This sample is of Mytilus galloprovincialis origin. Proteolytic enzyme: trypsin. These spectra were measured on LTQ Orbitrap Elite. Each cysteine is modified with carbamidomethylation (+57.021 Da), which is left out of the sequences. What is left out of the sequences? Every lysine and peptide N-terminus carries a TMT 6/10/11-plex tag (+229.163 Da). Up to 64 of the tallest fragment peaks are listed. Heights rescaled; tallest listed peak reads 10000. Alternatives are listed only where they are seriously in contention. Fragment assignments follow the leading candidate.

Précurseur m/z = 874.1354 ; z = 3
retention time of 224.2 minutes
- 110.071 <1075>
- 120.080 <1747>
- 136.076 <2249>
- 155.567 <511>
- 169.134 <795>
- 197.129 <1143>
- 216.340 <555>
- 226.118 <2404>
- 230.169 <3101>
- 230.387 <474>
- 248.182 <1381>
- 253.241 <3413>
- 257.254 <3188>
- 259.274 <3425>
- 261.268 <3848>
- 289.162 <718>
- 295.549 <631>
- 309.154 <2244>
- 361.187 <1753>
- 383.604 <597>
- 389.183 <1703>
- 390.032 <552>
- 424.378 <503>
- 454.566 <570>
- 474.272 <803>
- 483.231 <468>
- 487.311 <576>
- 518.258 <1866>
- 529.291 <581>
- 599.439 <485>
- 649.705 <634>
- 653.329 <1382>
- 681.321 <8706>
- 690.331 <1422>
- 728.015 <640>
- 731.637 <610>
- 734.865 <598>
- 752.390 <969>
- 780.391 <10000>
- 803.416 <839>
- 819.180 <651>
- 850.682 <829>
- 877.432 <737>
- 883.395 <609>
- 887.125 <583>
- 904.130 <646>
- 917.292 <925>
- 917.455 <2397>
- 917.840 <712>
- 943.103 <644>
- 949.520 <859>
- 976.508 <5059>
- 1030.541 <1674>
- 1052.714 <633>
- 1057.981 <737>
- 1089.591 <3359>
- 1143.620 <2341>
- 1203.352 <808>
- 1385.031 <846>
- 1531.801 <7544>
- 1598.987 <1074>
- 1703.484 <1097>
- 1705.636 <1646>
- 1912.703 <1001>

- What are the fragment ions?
  289.162 is y2, 690.331 is y5, 803.416 is y6, 917.455 is y7, 1030.541 is y8, 1143.620 is y9, 1531.801 is y13, 518.258 is b2, 681.321 is b3, 780.391 is b4, 877.432 is b5, 976.508 is b6, 1089.591 is b7, 653.329 is a3, 752.390 is a4, 169.134 is internal VP-CO, 197.129 is internal VP, 226.118 is internal PGA, 389.183 is internal PGAY, 136.076 is imm Y, 230.169 is whole tag

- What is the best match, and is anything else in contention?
  CQYVPVIPGAYLLNITWNNR
Match confidence: 0.99

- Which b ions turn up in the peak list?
  b2, b3, b4, b5, b6 and b7.

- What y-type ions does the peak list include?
  y2, y5, y6, y7, y8, y9 and y13.